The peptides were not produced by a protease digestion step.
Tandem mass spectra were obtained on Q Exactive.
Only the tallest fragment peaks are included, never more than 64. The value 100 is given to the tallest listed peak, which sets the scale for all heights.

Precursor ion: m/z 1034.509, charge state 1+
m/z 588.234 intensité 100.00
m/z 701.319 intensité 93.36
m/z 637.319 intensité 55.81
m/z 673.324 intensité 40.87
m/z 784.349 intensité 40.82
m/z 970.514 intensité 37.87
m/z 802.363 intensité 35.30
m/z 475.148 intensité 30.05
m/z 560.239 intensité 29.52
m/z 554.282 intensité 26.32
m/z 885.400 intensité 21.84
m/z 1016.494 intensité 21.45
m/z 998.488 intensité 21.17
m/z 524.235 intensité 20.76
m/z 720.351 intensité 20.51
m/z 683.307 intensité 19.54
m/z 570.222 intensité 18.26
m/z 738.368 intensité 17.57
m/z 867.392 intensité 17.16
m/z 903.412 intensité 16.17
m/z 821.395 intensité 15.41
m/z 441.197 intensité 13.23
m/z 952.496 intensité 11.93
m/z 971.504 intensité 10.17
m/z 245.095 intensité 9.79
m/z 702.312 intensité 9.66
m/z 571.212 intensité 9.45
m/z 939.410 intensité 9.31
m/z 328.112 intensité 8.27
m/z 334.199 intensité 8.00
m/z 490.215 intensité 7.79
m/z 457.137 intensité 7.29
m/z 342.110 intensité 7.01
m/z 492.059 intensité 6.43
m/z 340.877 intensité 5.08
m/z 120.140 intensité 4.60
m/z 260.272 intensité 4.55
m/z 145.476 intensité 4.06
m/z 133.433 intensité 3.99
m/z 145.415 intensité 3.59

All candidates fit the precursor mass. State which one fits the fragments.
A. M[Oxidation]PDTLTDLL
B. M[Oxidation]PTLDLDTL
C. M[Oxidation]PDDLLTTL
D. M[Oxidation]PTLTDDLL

C. Number of matched b and y ions: 2 for A, 3 for B, 7 for C and 2 for D.

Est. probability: 0.99
Peaks accounted for: [(334.199, "y(3)+"), (245.095, "b(2)+"), (475.148, "b(4)+"), (588.234, "b(5)+"), (701.319, "b(6)+"), (802.363, "b(7)+"), (903.412, "b(8)+"), (457.137, "b(4)-H2O+"), (524.235, "b(5)-CH4SO+"), (570.222, "b(5)-H2O+"), (637.319, "b(6)-CH4SO+"), (683.307, "b(6)-H2O+"), (738.368, "b(7)-CH4SO+"), (784.349, "b(7)-H2O+"), (885.400, "b(8)-H2O+"), (560.239, "a(5)+"), (673.324, "a(6)+"), (970.514, "parent-CH4SO+"), (1016.494, "parent-H2O+"), (328.112, "PDD internal"), (441.197, "PDDL internal"), (554.282, "PDDLL internal")]